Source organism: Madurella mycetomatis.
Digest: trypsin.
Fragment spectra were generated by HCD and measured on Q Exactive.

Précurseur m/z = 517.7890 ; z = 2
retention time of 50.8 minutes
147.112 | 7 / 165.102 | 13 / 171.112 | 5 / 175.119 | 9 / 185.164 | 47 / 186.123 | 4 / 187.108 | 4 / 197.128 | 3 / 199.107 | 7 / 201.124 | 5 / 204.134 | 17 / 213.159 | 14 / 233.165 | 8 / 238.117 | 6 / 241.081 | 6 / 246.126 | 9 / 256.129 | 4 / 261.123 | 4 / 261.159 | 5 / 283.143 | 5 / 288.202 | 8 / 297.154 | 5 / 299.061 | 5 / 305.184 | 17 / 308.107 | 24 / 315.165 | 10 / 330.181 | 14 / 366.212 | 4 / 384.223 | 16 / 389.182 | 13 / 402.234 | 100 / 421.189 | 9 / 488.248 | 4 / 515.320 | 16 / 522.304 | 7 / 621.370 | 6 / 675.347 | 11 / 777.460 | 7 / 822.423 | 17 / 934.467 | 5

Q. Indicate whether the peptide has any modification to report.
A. Yes - carbamidomethylation on C4.

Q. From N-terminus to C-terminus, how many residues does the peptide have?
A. It has 9 residues.

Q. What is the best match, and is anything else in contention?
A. VLFC[Carbamidomethyl]IPTGK
Conf.: 0.99

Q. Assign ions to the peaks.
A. 147.112 [y1]; 171.112 [internal-PT-CO]; 185.164 [a2]; 186.123 [y2-H2O]; 187.108 [y2-NH3]; 199.107 [internal-PT]; 204.134 [y2]; 213.159 [b2]; 233.165 [internal-LF-CO]; 238.117 [internal-PTG-H2O]; 256.129 [internal-PTG]; 261.159 [internal-LF]; 305.184 [y3]; 308.107 [internal-FC[Carbamidomethyl]]; 384.223 [y4-H2O]; 402.234 [y4]; 421.189 [internal-LFC[Carbamidomethyl]]; 515.320 [y5]; 675.347 [y6]; 822.423 [y7]

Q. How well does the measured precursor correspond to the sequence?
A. Error in ppm: +0.4 (calculated m/z 517.7888).

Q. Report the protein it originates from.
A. glutamate--tRNA ligase (MMYC01_207273, A0A175VZ50), residues 626 to 634.

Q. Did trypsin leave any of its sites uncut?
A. None were missed.

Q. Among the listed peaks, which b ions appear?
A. b2.